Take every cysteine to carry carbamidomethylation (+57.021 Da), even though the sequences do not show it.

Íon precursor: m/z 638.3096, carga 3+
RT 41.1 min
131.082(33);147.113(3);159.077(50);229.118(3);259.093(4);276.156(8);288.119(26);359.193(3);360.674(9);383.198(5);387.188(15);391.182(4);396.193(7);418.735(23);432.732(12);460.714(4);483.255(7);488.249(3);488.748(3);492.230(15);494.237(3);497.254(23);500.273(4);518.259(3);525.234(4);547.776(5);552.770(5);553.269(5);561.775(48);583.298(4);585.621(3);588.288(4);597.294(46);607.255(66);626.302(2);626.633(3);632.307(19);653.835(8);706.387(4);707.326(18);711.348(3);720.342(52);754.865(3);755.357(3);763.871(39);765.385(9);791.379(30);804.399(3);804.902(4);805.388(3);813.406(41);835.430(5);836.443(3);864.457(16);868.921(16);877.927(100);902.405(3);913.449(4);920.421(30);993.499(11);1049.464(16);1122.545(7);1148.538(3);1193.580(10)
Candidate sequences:
* SAEVIHQVEEALDTDEK | 99%
Modified residues: none
Chemical formula: C80H129N21O33
Calculated mass: 1911.9062 Da
Share of listed intensity explained: 93%
Cleavages seen: 15 of 16
Neutral mass: 1911.907 Da
Explained peaks:
131.082(33) a2;147.113(3) y1;159.077(50) b2;229.118(3) internal-EV;259.093(4) internal-EE;276.156(8) y2;288.119(26) b3;359.193(3) a4;360.674(9) y6^2;383.198(5) b7^2;387.188(15) b4;391.182(4) y3;396.193(7) y7^2;418.735(23) ?;432.732(12) b8^2;460.714(4) y8^2;483.255(7) ?;488.249(3) b9-18^2;488.748(3) b9-18^2+i;492.230(15) y4;494.237(3) internal-HQVE;497.254(23) b9^2;500.273(4) b5;518.259(3) ?;525.234(4) y9^2;547.776(5) ?;552.770(5) b10-18^2;553.269(5) b10-18^2+i;561.775(48) b10^2;583.298(4) ?;585.621(3) y15^3;588.288(4) b11-18^2;597.294(46) b11^2;607.255(66) y5;626.302(2) ?;626.633(3) ?;632.307(19) precursor-18^3;653.835(8) b12^2;706.387(4) ?;707.326(18) y12^2;711.348(3) b13^2;720.342(52) y6;754.865(3) y13-18^2;755.357(3) y13-17^2;763.871(39) y13^2;765.385(9) b7;791.379(30) y7;804.399(3) y14-18^2;804.902(4) y14-18^2+i;805.388(3) ?;813.406(41) y14^2;835.430(5) ?;836.443(3) ?;864.457(16) b8;868.921(16) y15-18^2;877.927(100) y15^2;902.405(3) y8-18;913.449(4) y16^2;920.421(30) y8;993.499(11) b9;1049.464(16) y9;1122.545(7) b10;1148.538(3) y10;1193.580(10) b11

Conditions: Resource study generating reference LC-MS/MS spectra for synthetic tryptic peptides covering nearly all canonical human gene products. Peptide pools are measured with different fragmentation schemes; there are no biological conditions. The sample: run type: standard. Fragmentation by HCD. Material: synthetic peptides.